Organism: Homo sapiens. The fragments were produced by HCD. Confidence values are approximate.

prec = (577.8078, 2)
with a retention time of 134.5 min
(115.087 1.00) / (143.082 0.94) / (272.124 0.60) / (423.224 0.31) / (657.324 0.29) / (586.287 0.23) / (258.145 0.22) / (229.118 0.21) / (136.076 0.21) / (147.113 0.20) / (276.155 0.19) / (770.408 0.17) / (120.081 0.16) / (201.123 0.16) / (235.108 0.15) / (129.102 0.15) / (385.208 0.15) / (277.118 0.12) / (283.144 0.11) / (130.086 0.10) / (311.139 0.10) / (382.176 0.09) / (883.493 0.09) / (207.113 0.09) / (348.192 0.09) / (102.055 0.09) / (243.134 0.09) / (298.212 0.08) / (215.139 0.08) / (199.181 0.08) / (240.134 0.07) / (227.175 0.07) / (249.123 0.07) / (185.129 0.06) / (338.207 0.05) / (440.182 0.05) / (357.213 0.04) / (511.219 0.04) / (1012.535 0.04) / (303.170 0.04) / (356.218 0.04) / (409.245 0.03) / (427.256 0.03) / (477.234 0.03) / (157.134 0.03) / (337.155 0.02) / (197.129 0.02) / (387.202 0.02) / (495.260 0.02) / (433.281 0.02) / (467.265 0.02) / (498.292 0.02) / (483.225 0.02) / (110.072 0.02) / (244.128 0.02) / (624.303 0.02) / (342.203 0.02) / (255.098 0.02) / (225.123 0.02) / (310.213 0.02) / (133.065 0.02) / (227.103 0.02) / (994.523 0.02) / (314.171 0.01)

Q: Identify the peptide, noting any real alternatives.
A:
- [Carbamyl]-VELIAYFEK	0.99

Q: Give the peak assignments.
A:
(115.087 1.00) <a1> / (143.082 0.94) <b1> / (272.124 0.60) <b2> / (423.224 0.31) <y3> / (657.324 0.29) <y5> / (586.287 0.23) <y4> / (258.145 0.22) <y2-H2O> / (229.118 0.21) <?> / (136.076 0.21) <imm. Y> / (147.113 0.20) <y1> / (276.155 0.19) <y2> / (770.408 0.17) <y6> / (120.081 0.16) <imm. F> / (201.123 0.16) <?> / (235.108 0.15) <AY internal> / (129.102 0.15) <y1-H2O> / (385.208 0.15) <b3> / (277.118 0.12) <FE internal> / (283.144 0.11) <YF-CO internal> / (130.086 0.10) <y1-NH3> / (311.139 0.10) <YF internal> / (382.176 0.09) <AYF internal> / (883.493 0.09) <y7> / (207.113 0.09) <AY-CO internal> / (348.192 0.09) <IAY internal> / (102.055 0.09) <imm. E> / (243.134 0.09) <EL internal> / (298.212 0.08) <LIA internal> / (215.139 0.08) <EL-CO internal> / (199.181 0.08) <LI-CO internal> / (240.134 0.07) <?> / (227.175 0.07) <LI internal> / (249.123 0.07) <FE-CO internal> / (185.129 0.06) <IA internal> / (338.207 0.05) <ELI-H2O internal> / (440.182 0.05) <YFE internal> / (357.213 0.04) <a3> / (511.219 0.04) <AYFE internal> / (1012.535 0.04) <y8> / (303.170 0.04) <?> / (356.218 0.04) <ELI internal> / (409.245 0.03) <?> / (427.256 0.03) <ELIA internal> / (477.234 0.03) <?> / (157.134 0.03) <IA-CO internal> / (337.155 0.02) <?> / (197.129 0.02) <?> / (387.202 0.02) <?> / (495.260 0.02) <IAYF internal> / (433.281 0.02) <?> / (467.265 0.02) <?> / (498.292 0.02) <b4> / (483.225 0.02) <?> / (110.072 0.02) <?> / (244.128 0.02) <a2> / (624.303 0.02) <?> / (342.203 0.02) <?> / (255.098 0.02) <?> / (225.123 0.02) <EL-H2O internal> / (310.213 0.02) <?> / (133.065 0.02) <?> / (227.103 0.02) <?> / (994.523 0.02) <y8-H2O> / (314.171 0.01) <?>

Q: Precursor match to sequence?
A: The theoretical value, m/z 577.8082, yields a relative error of -0.8 ppm.

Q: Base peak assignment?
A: m/z 115.087: a1, the first residue (V), charge 1+, minus CO.